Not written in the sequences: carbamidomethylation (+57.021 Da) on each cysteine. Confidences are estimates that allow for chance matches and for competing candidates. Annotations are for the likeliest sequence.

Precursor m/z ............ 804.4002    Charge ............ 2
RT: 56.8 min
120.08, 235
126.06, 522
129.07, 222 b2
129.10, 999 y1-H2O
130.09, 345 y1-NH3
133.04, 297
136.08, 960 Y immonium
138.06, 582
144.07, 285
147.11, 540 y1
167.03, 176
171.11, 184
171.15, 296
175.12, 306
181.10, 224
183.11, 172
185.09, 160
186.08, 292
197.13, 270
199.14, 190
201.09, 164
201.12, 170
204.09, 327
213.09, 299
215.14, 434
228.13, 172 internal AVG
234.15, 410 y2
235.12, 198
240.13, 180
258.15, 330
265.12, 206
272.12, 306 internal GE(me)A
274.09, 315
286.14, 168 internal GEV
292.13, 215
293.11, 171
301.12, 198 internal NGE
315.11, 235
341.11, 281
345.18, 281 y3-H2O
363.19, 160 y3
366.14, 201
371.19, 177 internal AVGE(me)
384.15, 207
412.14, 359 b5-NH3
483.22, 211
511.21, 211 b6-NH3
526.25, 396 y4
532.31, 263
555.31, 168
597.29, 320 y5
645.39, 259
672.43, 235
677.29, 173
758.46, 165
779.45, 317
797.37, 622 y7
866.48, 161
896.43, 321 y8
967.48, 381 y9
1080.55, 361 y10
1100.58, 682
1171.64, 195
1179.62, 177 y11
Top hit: AGNGEVIAVGE(me)AYESK
Confidence: probable
Formula: C69H110N18O26 | Matched intensity: 42% | Backbone bonds with an ion: 11 of 15 | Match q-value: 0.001 | Order not fixed by the main ion series: A1-G2, N3-E5, G10-E11

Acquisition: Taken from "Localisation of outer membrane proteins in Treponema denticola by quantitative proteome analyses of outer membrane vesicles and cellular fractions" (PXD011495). Organism of origin: Treponema denticola ATCC 35405. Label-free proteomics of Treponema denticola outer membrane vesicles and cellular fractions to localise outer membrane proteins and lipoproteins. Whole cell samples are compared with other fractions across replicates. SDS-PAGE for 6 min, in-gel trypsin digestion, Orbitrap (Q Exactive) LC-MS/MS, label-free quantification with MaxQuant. The sample: strain: ATCC 35405. Digestion was done with trypsin. Recorded with HCD fragmentation (instrument: Q Exactive).